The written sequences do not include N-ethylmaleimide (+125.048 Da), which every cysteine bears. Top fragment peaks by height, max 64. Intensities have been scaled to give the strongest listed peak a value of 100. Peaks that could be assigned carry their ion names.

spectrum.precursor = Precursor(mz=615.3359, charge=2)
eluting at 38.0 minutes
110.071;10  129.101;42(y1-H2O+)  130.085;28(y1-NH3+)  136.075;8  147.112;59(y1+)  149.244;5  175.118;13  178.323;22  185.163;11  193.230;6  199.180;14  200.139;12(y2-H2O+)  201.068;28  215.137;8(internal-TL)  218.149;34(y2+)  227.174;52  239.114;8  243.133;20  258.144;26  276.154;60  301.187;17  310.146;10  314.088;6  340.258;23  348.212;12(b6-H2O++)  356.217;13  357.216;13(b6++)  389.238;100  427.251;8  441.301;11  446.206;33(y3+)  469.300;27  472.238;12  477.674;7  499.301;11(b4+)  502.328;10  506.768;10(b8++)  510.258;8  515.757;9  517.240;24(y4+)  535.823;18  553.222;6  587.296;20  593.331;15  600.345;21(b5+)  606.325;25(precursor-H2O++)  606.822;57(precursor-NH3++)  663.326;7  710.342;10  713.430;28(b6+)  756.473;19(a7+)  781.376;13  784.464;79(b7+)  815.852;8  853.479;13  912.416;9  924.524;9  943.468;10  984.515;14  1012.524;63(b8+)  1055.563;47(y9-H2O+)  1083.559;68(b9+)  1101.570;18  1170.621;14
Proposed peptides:
1) RTLQTLACAK [0.99]
Molecular formula: C52H92N16O16S
Precursor error: -2.1 ppm
Intensity explained: 49%
Bond coverage: 6 of 9
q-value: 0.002
Stretches of unproven order: R1-Q4

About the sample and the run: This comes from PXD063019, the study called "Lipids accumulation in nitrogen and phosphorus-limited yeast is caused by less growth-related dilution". The study's record names Yarrowia lipolytica and Rhodotorula toruloides. Recorded for this sample: strain: IFO0880; material: cells; method: label-free data-dependent acquisition, Orbitrap Fusion Lumos. Peptides were produced with trypsin as the protease. Fragmented by HCD.